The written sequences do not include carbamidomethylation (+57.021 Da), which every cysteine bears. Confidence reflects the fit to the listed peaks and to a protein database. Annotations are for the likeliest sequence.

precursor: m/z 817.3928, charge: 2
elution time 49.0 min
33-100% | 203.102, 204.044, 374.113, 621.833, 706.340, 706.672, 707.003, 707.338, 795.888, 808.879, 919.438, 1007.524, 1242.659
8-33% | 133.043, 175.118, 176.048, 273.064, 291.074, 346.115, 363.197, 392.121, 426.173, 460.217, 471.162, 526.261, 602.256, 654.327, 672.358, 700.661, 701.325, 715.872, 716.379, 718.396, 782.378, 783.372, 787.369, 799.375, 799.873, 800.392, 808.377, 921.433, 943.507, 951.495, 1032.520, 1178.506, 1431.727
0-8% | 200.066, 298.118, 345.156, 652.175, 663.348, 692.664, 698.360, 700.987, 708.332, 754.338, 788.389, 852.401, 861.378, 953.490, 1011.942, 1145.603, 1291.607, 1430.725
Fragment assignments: 175.118 -> y1; 363.197 -> y3; 526.261 -> y4; 654.327 -> y5; 782.378 -> y6; 919.438 -> y7; 460.217 -> y7++; 1032.520 -> y8; 1145.603 -> y9; 1242.659 -> y10; 621.833 -> y10++; 672.358 -> y11++; 1430.725 -> y12; 715.872 -> y12++; 204.044 -> b1; 291.074 -> b2; 392.121 -> b3; 602.256 -> b5; 852.401 -> b7; 663.348 -> y11-H2O++; 273.064 -> b2-H2O; 374.113 -> b3-H2O; 471.162 -> b4-H2O; 176.048 -> a1; 808.377 -> prec-H2O++; 808.879 -> prec-NH3++; 133.043 -> imm(C(cam)); 716.379 -> y12++ isotope
Peptide call: [+43.0058]-CSTPLLHQQYTSR
Estimated confidence: near certain, 99%
Chemical formula: C68H108N22O23S | Theoretical neutral mass: 1632.7678 Da | Precursor error: +2.0 ppm | Matched intensity: 47% | Source protein: Chromodomain-helicase-DNA-binding protein 8 (CHD8, Q9HCK8) | Protein positions: 1980-1992 | Taxon: Homo sapiens | Order not fixed by the main ion series: T11-S12

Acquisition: Material from Homo sapiens was analysed. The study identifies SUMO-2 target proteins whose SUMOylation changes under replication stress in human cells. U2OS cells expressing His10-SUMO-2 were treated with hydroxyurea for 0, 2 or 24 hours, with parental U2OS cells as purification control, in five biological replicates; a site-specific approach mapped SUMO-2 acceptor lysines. Experimental condition: strain: U2OS; treatment: hydroxyurea; time: 24 h; extract: His10-SUMO-2 conjugate purification (denaturing). Enzyme: trypsin. Method used for fragmentation: HCD.